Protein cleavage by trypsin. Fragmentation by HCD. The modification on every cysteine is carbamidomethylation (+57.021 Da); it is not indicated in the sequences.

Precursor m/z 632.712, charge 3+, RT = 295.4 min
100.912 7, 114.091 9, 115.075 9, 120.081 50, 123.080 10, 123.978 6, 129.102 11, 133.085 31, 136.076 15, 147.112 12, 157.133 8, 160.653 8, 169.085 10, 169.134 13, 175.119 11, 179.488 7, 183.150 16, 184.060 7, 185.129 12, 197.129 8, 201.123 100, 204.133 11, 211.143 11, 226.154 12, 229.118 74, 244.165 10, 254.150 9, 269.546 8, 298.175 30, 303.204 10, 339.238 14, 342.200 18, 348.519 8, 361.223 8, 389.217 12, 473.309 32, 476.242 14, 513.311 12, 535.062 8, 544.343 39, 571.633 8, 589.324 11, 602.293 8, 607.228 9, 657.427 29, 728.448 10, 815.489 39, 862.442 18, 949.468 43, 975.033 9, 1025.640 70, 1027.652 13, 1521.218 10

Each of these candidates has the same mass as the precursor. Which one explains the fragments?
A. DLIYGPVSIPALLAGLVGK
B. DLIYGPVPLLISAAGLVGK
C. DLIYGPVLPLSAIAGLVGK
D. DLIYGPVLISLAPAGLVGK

C: DLIYGPVLPLSAIAGLVGK. Counting the matched b and y ions gives 8 for A, 8 for B, 10 for C and 8 for D.

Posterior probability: 99%
Identified fragments: y1 = 147.11, y2 = 204.13, y3 = 303.20, y5 = 473.31, y6 = 544.34, y7 = 657.43, y9 = 815.49, y11 = 1025.64, b2 = 229.12, b3 = 342.20, y1-H2O = 129.10, a2 = 201.12, int(AI-CO) = 157.13, int(PV-CO) = 169.13, int(LP-CO) = 183.15, int(AI) = 185.13, int(PV) = 197.13, int(LP) = 211.14, int(GPV) = 254.15, int(PLS) = 298.18, immonium Y = 136.08